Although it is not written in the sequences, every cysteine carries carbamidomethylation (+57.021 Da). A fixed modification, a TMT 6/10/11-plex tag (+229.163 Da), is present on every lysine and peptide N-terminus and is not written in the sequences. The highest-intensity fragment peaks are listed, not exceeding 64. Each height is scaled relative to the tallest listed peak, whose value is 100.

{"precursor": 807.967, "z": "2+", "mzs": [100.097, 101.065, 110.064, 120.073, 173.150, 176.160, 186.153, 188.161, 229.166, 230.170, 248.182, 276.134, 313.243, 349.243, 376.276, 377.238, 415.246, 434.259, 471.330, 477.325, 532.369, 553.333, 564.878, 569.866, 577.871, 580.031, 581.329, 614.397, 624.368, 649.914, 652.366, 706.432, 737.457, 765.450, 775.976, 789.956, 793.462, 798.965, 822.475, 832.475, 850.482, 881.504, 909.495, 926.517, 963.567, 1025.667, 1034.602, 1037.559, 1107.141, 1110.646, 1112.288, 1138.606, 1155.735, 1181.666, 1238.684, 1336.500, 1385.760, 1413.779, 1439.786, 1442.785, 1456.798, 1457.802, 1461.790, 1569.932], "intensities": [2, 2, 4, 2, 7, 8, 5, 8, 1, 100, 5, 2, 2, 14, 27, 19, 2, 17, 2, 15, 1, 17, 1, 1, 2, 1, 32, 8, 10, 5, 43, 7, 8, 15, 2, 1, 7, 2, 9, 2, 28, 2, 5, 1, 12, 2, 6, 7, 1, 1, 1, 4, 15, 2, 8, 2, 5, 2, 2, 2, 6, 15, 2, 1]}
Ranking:
#1 FGFAIGSQTTK: very strong
PTMs: only the fixed ones | Formula: C69[13C]8H121N15[15N]2O20 | Intensity explained: 76% | Bond coverage: 10 of 10 | Source protein: PEST proteolytic signal-containing nuclear protein (PCNP, Q8WW12) | Protein's organism: Homo sapiens
Ion assignments: {"376.276": "y1", "477.325": "y2", "706.432": "y4", "793.462": "y5", "850.482": "y6", "963.567": "y7", "1034.602": "y8", "1181.666": "y9", "1238.684": "y10", "377.238": "b1", "434.259": "b2", "581.329": "b3", "652.366": "b4", "765.450": "b5", "822.475": "b6", "909.495": "b7", "1037.559": "b8", "1138.606": "b9", "832.475": "y6-H2O", "349.243": "a1", "553.333": "a3", "624.368": "a4", "737.457": "a5", "881.504": "a7", "798.965": "parent-H2O++", "276.134": "int(GFA)", "230.170": "whole tag"}

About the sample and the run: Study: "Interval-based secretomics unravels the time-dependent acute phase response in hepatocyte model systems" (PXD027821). Taxonomy: Homo sapiens. Recorded for this sample: material: secretome (cell culture supernatant). Enzyme: trypsin. These spectra were measured on Q Exactive.